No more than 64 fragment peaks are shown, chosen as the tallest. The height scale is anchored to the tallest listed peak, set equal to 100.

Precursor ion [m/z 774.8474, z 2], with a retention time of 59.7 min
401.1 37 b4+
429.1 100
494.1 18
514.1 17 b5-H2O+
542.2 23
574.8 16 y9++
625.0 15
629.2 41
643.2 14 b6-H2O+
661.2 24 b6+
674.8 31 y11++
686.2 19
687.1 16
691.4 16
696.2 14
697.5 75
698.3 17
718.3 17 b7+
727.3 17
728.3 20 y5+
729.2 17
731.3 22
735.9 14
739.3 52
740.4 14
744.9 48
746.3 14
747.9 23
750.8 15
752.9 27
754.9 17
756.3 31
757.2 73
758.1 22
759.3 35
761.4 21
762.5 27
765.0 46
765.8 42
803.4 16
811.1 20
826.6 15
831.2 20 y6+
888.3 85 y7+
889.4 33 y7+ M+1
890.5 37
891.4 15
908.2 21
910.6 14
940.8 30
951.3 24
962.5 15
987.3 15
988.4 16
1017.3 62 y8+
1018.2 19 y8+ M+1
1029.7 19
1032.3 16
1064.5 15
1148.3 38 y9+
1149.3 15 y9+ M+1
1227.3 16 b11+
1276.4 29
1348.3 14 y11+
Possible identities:
- VTSLMEGCDYQFR: 0.99
Formula: C66H101N17O22S2
Theoretical neutral mass: 1547.6748 Da
Precursor mass error: +3.5 ppm
Explained intensity: 28%
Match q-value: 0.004
Order taken from the database: V1-T2, S3-L4, D9-Q11, F12-R13

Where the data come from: Proteolysis was carried out with trypsin. Precursor fragmentation: CID. MS2 resolution: low (0.5 m/z tolerance).